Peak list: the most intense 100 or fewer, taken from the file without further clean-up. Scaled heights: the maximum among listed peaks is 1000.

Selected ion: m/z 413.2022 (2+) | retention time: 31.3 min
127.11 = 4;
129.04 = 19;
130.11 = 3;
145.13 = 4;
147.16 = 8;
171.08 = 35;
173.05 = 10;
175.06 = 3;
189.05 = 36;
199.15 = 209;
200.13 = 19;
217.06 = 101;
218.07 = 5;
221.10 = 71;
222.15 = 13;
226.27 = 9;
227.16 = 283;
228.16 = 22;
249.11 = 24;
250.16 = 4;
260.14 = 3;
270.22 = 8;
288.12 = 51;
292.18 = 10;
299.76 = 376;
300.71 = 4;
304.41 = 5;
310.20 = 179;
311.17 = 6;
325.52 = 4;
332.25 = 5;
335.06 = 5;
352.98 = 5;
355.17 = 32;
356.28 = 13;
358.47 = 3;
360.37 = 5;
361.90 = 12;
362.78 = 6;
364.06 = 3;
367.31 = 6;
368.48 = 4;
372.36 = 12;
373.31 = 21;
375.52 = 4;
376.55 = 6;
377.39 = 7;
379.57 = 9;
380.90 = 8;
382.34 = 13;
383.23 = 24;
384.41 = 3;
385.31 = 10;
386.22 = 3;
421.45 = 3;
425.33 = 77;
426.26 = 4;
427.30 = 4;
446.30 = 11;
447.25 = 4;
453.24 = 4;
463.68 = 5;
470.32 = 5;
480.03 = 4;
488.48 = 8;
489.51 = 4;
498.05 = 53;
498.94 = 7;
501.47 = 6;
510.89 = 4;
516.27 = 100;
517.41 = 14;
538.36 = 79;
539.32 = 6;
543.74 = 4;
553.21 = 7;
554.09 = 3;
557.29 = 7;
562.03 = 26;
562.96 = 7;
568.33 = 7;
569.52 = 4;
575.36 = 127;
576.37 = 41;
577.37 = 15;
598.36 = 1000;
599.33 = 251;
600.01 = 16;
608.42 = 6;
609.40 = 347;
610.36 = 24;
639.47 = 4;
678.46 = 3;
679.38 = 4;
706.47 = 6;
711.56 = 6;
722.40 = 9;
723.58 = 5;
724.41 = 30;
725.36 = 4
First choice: TDAIDYK (prob. 99%)
Formula: C36H56N8O14; Calculated monoisotopic mass: 824.3916 Da; Error: -2.1 ppm; Precursor neutral mass: 824.390 Da
Ions assigned: 189.05 [a_2]; 199.15 [b_2-18]; 217.06 [b_2]; 288.12 [b_3]; 310.20 [y_2]; 373.31 [a_4]; 383.23 [b_4-18]; 384.41 [b_4-18 iso1]; 425.33 [y_3]; 426.26 [y_3 iso1]; 516.27 [b_5]; 517.41 [b_5 iso1]; 538.36 [y_4]; 539.32 [y_4 iso1]; 609.40 [y_5]; 610.36 [y_5 iso1]; 724.41 [y_6]; 725.36 [y_6 iso1]

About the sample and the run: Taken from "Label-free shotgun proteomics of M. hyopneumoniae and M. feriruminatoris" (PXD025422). The study covers Mesomycoplasma hyopneumoniae 232 and Mycoplasma feriruminatoris. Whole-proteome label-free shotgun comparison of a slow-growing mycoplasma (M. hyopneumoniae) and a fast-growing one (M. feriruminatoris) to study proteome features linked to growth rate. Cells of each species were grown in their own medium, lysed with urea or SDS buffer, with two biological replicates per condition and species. Sample details: strain: 232; material: cells; medium: Hayflick medium without glucose with 0.5% sodium pyruvate; time: 48 h growth. Enzyme used for proteolysis: trypsin. The measurements used LTQ Orbitrap Velos as the mass spectrometer and CID for fragmentation. Fragment tolerance: 0.5 m/z.